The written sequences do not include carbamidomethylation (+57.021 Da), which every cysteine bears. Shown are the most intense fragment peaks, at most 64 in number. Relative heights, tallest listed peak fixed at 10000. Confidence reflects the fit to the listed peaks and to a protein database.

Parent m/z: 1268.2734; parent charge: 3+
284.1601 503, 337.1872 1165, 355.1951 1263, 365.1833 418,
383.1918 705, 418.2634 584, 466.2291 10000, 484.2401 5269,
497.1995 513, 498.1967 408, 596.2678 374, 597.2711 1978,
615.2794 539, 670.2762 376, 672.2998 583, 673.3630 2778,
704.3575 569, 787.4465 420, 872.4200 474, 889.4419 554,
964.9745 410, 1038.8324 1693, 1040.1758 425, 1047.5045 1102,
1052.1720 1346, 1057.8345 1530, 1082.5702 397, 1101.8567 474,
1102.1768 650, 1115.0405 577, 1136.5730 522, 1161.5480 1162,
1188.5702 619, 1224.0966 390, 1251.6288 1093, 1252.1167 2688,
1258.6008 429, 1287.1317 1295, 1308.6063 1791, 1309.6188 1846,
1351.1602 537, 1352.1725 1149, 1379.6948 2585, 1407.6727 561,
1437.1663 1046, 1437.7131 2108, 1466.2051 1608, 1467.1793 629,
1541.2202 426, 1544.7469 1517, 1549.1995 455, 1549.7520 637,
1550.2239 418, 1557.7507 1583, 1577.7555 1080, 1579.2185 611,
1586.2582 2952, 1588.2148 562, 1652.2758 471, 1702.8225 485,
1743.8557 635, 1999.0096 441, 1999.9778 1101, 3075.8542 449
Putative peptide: QASITMGPSGN[Deamidated]GGAAGAFLDAALAQHVFNSANAGNDLSAK
Conf.: probable, 85%
PTMs: deamidation on N11 | Chemical formula: C161H252N48O57S | Intensity explained: 42%
Peak identities:
383.19 b4-17
418.26 y4
484.24 b5-17
615.28 b6-17
672.30 b7-17
704.36 y7
872.42 y17^2
889.44 y9
1047.50 y11
1161.55 y12
1251.63 y25^2
1287.13 y26^2
1308.61 y13
1309.62 y13 iso1
1351.16 y28^2
1379.69 y29^2
1407.67 y14
1437.17 y30^2
1541.22 b33-18^2
1544.75 y15
1550.22 b33^2
1557.75 y33^2
1577.76 y34-17^2
1586.26 y34^2
1743.86 y17
1999.01 y20

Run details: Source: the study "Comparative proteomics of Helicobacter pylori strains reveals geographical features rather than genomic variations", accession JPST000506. Experimental condition: organism: Helicobacter pylori. The proteins underwent trypsin digestion.